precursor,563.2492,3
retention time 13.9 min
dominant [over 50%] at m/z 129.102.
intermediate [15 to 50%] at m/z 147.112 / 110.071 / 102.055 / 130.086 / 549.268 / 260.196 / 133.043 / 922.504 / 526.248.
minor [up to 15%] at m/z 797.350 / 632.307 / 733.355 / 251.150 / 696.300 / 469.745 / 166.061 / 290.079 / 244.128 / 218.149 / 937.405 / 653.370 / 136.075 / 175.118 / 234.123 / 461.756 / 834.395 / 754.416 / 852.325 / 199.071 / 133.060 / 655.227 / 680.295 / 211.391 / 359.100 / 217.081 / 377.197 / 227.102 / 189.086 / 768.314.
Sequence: VKDTC(cam)EGTTM(ox)C(cam)EIK - probable
Calculated mass: 1686.7263 Da; Precursor error: -0.3 ppm; Cleavages seen: 5 of 13; From protein: Complement C1q subcomponent subunit B-like isoform X1 (LOC116299674, A0A6P8IDG2); Protein positions: 204-217; Precursor neutral mass: 1686.726 Da
Annotation: y_1 (147.11), y_2 (260.20), y_4 (549.27), y_5 (696.30), y_6 (797.35), y_1-H2O (129.10), y_1-NH3 (130.09), y_5-CH4SO (632.31), y_6-CH4SO (733.36), y_7-CH4SO (834.40), y_8-H2O (937.41), imm(E) (102.06), imm(C(cam)) (133.04)

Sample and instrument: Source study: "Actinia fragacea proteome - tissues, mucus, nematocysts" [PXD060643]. Species of origin: Actinia fragacea. Proteome survey of the sea anemone Actinia fragacea, comparing the venomous nematocyst extract with four tissues (acrorhagi, tentacles, mesenteric filaments, column) and mucus secretion. Nematocysts were isolated from pooled tentacles of specimen batches, and tissues and mucus were dissected from three specimens, to catalogue toxins, antimicrobial peptides and other bioactive proteins. Experimental condition: material: nematocysts; extract: SDT buffer protein extract, trypsin digest. Cleavage enzyme: trypsin. MS/MS acquired on Q Exactive HF.